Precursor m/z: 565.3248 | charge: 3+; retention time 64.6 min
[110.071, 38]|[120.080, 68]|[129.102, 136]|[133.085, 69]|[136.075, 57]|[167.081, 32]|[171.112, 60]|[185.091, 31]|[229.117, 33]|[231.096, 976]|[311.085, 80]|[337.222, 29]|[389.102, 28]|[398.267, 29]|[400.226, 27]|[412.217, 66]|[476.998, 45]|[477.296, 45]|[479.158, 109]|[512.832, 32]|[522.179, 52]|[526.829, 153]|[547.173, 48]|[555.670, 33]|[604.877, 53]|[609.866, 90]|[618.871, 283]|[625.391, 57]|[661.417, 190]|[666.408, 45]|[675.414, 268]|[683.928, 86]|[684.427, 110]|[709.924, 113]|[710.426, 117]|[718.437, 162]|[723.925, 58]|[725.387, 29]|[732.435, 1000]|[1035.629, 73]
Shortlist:
* VDRTRIVIVPSLNPD: high
Formula: C74H128N22O23; Precursor error: +0.2 ppm; Share of listed intensity explained: 62%; Bonds covered: 5 of 14; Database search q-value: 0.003; Source protein: Carboxypeptidase D (CPD, O75976); Position in protein: 1025-1039; Precursor neutral mass: 1692.953 Da; Residues the ladder does not order: V1-I8, P10-S11, P14-D15
What each peak is: y2 = 231.096 | b8^2 = 477.296 | b9^2 = 526.829 | b11^2 = 618.871 | b12^2 = 675.414 | b13^2 = 732.435 | b9-17 = 1035.629 | b11-18^2 = 609.866 | b12-18^2 = 666.408 | b13-17^2 = 723.925 | int(PS-18) = 167.081 | int(PS) = 185.091 | int(PSLN) = 412.217

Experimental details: Organism: Homo sapiens. Prep note: protease digestion skipped. Instrument used: LTQ Orbitrap. Fragmentation used: HCD.